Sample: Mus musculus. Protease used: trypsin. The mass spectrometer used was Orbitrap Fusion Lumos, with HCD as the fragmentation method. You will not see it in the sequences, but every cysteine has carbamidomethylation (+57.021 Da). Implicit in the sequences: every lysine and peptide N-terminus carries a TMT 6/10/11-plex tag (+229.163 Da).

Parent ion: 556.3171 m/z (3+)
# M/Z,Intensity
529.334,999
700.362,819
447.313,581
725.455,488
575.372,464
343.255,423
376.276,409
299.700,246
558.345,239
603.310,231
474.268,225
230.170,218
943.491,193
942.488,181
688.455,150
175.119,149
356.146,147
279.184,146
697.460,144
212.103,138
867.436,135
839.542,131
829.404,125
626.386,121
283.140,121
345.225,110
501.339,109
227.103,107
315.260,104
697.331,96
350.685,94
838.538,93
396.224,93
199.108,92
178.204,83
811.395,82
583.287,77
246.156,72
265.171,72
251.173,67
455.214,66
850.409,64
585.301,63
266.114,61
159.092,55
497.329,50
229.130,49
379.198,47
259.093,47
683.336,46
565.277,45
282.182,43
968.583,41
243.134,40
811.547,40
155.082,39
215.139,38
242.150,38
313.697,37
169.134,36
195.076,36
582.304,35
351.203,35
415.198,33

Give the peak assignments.
y1 175.119, y2 246.156, y3 345.225, y4 474.268, y5 603.310, y6 700.362, y6++ 350.685, y7 829.404, y8 942.488, b1 343.255, b2 529.334, b3 626.386, b4 725.455, b5 838.538, y2-NH3 229.130, y5-H2O 585.301, y6-NH3 683.336, y7-H2O 811.395, a1 315.260, a2 501.339, a4 697.460, int(EP-CO) 199.108, int(LE-CO) 215.139, int(EP) 227.103, int(LE) 243.134, int(EE) 259.093, int(EPE) 356.146, int(PEEV) 455.214, W immonium 159.092, whole tag 230.170, y8 iso1 943.491

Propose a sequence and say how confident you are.
LWPVLEPEEVAR
Conf.: very high, 99%

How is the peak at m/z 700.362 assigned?
The peak at m/z 700.362 is the ion y6, which here means the last 6 residues (PEEVAR), charge 1+.